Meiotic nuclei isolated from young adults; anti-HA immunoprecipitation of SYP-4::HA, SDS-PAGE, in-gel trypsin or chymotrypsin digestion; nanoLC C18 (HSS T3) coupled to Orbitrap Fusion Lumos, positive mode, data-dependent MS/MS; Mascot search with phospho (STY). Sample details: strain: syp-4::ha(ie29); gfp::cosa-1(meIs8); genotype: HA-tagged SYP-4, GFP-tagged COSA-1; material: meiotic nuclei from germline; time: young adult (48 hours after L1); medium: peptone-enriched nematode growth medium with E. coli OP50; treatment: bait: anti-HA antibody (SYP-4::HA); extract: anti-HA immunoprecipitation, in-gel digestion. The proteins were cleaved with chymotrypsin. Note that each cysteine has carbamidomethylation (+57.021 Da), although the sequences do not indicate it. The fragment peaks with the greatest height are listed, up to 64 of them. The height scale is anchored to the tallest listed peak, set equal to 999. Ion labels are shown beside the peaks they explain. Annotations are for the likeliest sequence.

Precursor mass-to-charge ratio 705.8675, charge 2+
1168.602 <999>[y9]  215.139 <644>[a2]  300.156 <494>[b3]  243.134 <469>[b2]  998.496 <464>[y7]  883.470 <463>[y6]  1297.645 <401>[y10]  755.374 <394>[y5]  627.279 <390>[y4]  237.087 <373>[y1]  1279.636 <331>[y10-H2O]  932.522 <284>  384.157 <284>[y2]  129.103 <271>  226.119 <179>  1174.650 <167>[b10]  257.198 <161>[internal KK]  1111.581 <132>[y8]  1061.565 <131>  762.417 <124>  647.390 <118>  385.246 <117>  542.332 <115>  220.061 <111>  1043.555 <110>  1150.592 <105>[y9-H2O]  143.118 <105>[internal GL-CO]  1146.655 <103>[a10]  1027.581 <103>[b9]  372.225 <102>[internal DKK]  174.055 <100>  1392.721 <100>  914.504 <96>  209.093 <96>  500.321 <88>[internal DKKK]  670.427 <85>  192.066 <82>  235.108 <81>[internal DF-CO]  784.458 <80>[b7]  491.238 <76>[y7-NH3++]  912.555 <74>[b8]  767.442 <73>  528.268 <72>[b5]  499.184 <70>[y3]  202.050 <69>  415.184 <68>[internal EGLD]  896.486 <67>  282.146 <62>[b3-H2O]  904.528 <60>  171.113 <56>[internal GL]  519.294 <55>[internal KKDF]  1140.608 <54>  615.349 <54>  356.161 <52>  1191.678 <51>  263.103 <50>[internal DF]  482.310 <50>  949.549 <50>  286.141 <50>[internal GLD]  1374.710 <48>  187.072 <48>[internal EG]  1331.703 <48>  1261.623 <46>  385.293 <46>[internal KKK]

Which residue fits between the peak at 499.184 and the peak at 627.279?
A residue mass of 128.095, that of lysine (K), matches the observed gap of 128.095.

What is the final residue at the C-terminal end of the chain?
Tryptophan, i.e. W.

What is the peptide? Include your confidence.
{"LEGLDKKKDFW(diox)": 0.90}

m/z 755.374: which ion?
m/z 755.374 is labelled y5, which refers to the last 5 residues (KKDFW), charge 1+.

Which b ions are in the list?
b2, b3, b5, b7, b8, b9 and b10.

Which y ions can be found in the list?
y1, y2, y3, y4, y5, y6, y7, y8, y9 and y10.